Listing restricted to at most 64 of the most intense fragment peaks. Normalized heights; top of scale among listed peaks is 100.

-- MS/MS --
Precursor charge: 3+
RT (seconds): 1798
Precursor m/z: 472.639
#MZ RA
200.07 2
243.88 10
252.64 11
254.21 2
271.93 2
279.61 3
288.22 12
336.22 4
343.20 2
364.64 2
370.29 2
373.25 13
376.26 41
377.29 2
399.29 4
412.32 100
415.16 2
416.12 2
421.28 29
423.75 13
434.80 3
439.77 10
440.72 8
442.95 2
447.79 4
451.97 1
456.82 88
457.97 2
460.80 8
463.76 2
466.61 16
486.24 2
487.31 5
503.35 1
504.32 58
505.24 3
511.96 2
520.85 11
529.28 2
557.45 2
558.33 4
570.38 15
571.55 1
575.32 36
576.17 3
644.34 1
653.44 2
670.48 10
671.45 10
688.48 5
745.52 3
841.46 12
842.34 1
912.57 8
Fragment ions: 376.26: y1; 504.32: y2; 252.64: y2++; 575.32: y3; 288.22: y3++; 688.48: y4; 364.64: b3++; 841.46: b4; 421.28: b4++; 912.57: b5; 456.82: b5++; 520.85: b6++; 486.24: y2-H2O; 487.31: y2-NH3; 558.33: y3-NH3; 671.45: y4-NH3; 412.32: b4-H2O++; 447.79: b5-H2O++; 466.61: prec-H2O+++; 377.29: y1 iso1; 505.24: y2 iso1; 576.17: y3 iso1; 842.34: b4 iso1
Putative peptide: (+229.16)-WRRIAQK(+229.16) (confidence 98%)
Modifications: a TMT 6/10/11-plex tag on the N-terminus and a TMT 6/10/11-plex tag on K7
Molecular formula: C59[13C]8H112N18[15N]2O13
Intensity explained: 78%
Bond coverage: 4 of 6
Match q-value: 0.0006

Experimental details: Species of origin: Homo sapiens. Sample details: run type: fraction series; strain: Jurkat; material: cells; health: T-cell acute lymphoblastic leukemia cell line; time: 4 hours; tmt channels: vehicle (DMSO) x3, ALV1 1 µM, ALV2 1 µM; fraction: 9. Peptides were produced with trypsin as the protease. For these measurements the instrument was Orbitrap Fusion Lumos and fragmentation was done by CID. Fragment masses are of low resolution, good to about 0.5 m/z.